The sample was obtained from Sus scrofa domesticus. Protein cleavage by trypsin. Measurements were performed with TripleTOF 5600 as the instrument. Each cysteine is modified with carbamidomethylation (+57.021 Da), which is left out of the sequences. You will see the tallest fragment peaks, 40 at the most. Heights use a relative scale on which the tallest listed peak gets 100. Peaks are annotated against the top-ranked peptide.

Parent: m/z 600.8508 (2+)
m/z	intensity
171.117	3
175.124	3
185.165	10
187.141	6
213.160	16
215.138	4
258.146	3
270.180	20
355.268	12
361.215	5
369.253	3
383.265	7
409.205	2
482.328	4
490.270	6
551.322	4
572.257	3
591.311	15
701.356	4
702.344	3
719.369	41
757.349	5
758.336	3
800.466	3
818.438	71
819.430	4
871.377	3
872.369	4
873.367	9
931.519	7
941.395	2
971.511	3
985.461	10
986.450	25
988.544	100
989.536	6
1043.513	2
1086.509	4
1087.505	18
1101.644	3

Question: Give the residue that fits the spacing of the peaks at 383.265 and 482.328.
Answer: That is a gap of 99.063, so it matches valine (V) (residue mass 99.068).

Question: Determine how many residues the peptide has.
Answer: The peptide has 11 residues.

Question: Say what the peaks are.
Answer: 185.17 [a2] | 213.16 [b2] | 270.18 [b3] | 355.27 [a4] | 361.22 [y3] | 383.27 [b4] | 482.33 [b5] | 490.27 [y4] | 551.32 [y10^2] | 591.31 [y5] | 701.36 [y6-H2O] | 702.34 [y6-NH3] | 719.37 [y6] | 818.44 [y7] | 931.52 [y8] | 971.51 [y9-NH3] | 988.54 [y9] | 1101.64 [y10]

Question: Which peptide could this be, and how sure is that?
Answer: VLGIVQTESVR
Match probability: 99%
Could also be: none

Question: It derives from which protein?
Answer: Fibrous sheath interacting protein 2 (FSIP2, A0A8W4FAN8), residues 4658 to 4668 (not unique: other genes encoding it, 2).

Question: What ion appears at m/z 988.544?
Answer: The peak at m/z 988.544 belongs to y9, i.e. the last 9 residues (GIVQTESVR), charge 1+.